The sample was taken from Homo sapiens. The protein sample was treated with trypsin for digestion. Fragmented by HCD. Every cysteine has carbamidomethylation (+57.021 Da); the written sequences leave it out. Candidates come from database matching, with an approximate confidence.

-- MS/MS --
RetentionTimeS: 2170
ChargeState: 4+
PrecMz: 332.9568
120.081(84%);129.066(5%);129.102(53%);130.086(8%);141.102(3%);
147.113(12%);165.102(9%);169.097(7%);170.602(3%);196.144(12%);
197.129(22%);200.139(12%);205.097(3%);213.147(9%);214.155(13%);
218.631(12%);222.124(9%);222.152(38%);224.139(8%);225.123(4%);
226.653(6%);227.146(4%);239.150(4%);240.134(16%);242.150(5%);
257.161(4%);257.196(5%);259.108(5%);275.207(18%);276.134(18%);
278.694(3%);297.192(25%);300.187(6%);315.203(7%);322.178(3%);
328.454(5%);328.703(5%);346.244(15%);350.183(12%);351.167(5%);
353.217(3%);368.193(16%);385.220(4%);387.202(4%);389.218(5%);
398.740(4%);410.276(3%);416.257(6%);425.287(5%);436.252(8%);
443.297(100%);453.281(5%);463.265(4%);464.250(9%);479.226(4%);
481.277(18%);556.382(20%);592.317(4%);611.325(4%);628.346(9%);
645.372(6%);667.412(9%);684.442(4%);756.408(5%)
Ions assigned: {"b2-H2O^2": 120.081, "y1-H2O": 129.102, "y1-NH3": 130.086, "internal PA-CO": 141.102, "y1": 147.113, "internal PA": 169.097, "internal AK": 200.139, "internal QL-CO": 214.155, "y4^2": 222.152, "b2-H2O": 239.150, "b2-NH3": 240.134, "internal QL": 242.150, "b2": 257.161, "y2-H2O": 257.196, "y2": 275.207, "internal FQ": 276.134, "y5^2": 278.694, "internal PAK": 297.192, "prec-H2O^4": 328.454, "prec-NH3^4": 328.703, "y3": 346.244, "b3-NH3": 368.193, "b3": 385.220, "internal QLF": 389.218, "internal LPAK": 410.276, "y7^2": 416.257, "y4-H2O": 425.287, "y4": 443.297, "b4-NH3": 481.277, "y5": 556.382, "b5-NH3": 628.346, "b5": 645.372, "y6-NH3": 667.412, "y6": 684.442, "b6-NH3": 756.408}
Peptide matches:
1. QKQLFQLPAKK (prob. 99%)
Modifications: none | Mass error: +0.4 ppm | Explained intensity: 74% | Bonds covered: 9 of 10 | Observed mass: 1327.798 Da